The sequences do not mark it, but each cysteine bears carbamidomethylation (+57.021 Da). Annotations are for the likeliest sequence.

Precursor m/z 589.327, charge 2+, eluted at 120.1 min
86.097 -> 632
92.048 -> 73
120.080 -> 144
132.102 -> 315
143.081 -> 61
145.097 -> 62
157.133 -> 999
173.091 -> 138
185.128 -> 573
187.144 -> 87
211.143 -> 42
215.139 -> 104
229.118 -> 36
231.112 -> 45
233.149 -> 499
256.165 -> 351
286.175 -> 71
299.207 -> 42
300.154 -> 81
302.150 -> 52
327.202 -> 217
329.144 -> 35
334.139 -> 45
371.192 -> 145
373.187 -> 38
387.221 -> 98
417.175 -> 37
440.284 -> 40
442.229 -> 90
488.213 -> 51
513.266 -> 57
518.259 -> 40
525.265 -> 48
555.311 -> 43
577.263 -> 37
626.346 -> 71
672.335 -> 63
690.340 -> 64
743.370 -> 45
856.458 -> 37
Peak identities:
- L/I immonium, 86.097
- F immonium, 120.080
- y1, 132.102
- int AA, 143.081
- int TA-CO, 145.097
- a2, 157.133
- int TA, 173.091
- b2, 185.128
- y2-H2O, 215.139
- int LD, 229.118
- y2, 233.149
- b3, 256.165
- y3-H2O, 286.175
- a4, 299.207
- int ALD, 300.154
- b4, 327.202
- int DAF, 334.139
- int AALD, 371.192
- y4-H2O, 387.221
- b5, 440.284
- b6, 555.311
- b7, 626.346
- b9-H2O, 856.458
First choice: ALAALDAFTATL
Probability: 99%
Could also be: none found
Modifications: none
Molecular formula: C54H88N12O17
Theoretical neutral mass: 1176.6390 Da
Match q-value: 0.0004
Precursor neutral mass: 1176.639 Da

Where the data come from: Sample conditions: organism: bacterioplankton community (unclassified bacteria); material: seawater, 0.2-3 µm filter fraction (free-living bacteria); setting: coastal North Sea, 1 m depth, spring phytoplankton bloom; time: sampling day 7; time of day: 9 pm (late); fraction: gel slice 19. Proteolysis was carried out with trypsin. Acquired on Q Exactive with HCD.